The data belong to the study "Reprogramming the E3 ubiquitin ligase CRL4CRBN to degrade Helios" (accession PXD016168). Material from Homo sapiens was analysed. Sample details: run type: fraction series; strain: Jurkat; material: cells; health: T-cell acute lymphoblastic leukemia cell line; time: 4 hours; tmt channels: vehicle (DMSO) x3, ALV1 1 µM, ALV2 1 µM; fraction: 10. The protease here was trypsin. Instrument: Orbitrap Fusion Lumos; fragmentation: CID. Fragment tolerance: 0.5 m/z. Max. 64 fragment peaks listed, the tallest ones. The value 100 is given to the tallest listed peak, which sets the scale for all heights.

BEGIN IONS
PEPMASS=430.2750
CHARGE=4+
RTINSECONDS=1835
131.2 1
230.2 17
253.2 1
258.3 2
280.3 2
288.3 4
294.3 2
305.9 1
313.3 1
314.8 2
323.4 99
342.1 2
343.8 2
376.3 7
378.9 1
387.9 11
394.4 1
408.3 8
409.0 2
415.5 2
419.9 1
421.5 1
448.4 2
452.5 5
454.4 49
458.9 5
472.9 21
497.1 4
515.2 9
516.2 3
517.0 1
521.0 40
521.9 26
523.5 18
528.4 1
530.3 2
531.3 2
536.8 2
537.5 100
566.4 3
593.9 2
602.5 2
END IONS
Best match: (+229.16)-K(+229.16)VEEELRK(+229.16) (prob. 0.99)
Calculated monoisotopic mass: 1717.0707 Da | Intensity explained: 57% | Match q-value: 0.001 | Source protein: General transcription factor 3C polypeptide 5 (GTF3C5, Q9Y5Q8) | Position in protein: 249-256
Interpreted peaks:
323.4	y3++
376.3	y1
387.9	y4++
408.3	b3++
452.5	y5++
472.9	b4++
515.2	y2-NH3
516.2	y2-NH3 13C
537.5	b5++
566.4	y7++